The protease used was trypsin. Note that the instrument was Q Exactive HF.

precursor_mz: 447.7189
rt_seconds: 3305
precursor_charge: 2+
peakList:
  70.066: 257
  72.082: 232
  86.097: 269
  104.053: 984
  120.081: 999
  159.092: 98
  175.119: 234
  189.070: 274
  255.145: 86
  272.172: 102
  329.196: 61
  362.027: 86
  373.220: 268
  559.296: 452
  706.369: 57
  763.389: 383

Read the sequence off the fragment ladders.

With m/z 447.7189 and charge 2+, the precursor has a neutral mass of 893.423 Da.

y series, read from the C-terminus, starting from water plus a proton (19.018):
y1 175.119: +156.101 = R
y2 272.172: +97.053 = P
y3 373.220: +101.048 = T
y4 559.296: +186.076 = W
y5 706.369: +147.073 = F
y6 763.389: +57.020 = G
Last y ion to whole peptide (MH+): 131.04 = M

matched_peptide = MGFWTPR; calculated_mass = 893.422 Da.

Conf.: 0.99
Fragment assignments: F immonium = 120.081, M immonium = 104.053, y4 = 559.296, y6 = 763.389, b2 = 189.070, y3 = 373.220, P immonium = 70.066, y1 = 175.119, y2 = 272.172, W immonium = 159.092, y2-NH3 = 255.145, y5 = 706.369